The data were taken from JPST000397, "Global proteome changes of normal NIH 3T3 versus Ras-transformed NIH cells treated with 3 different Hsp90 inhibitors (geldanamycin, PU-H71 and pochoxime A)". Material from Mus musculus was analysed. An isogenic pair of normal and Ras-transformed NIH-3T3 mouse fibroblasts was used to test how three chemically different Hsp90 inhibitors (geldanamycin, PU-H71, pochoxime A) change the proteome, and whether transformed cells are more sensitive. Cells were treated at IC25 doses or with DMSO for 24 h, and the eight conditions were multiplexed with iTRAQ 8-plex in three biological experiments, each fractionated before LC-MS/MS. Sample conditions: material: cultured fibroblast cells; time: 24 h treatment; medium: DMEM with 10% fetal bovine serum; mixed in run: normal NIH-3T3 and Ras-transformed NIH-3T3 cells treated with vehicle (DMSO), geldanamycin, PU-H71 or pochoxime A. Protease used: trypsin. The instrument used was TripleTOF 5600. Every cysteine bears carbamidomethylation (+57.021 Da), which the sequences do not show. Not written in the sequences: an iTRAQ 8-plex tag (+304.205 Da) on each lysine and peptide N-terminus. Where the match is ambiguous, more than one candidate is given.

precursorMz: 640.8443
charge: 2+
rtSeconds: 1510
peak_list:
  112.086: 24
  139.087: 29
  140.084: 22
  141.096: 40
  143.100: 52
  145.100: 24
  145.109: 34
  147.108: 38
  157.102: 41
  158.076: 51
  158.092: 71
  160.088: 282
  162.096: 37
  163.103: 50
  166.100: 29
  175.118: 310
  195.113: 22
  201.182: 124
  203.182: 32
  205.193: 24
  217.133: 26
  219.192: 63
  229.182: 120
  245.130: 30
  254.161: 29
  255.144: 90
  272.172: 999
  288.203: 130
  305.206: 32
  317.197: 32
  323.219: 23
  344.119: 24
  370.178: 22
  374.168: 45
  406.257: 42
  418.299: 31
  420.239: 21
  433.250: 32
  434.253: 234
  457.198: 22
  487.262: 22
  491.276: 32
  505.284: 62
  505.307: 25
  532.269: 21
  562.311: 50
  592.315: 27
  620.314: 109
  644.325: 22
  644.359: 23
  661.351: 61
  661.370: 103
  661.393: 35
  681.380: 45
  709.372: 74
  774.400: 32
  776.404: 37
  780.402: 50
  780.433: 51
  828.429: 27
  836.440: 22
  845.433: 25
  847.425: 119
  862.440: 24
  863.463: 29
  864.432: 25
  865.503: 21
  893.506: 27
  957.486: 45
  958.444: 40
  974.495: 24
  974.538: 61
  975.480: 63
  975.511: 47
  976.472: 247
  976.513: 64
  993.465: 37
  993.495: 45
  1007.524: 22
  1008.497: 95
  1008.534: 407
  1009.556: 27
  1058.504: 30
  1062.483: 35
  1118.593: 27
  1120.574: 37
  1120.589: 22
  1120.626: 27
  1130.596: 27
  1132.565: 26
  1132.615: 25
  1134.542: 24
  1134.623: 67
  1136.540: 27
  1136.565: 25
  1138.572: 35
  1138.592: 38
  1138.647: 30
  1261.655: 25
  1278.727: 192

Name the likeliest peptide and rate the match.
EGEPFELR
Probability: 0.85

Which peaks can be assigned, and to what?
175.118: y(1), 288.203: y(2), 661.370: y(5), 847.425: y(7), 434.253: b(1), 491.276: b(2), 620.314: b(3), 864.432: b(5), 993.495: b(6), 158.092: y(1)-NH3, 644.325: y(5)-NH3, 975.480: b(6)-H2O, 406.257: a(1), 592.315: a(3), 836.440: a(5), 374.168: EPF internal, 112.086: Imm-R-NH3

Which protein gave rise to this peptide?
Prostaglandin F2 receptor negative regulator (Ptgfrn, Q9WV91), residues 161 to 168.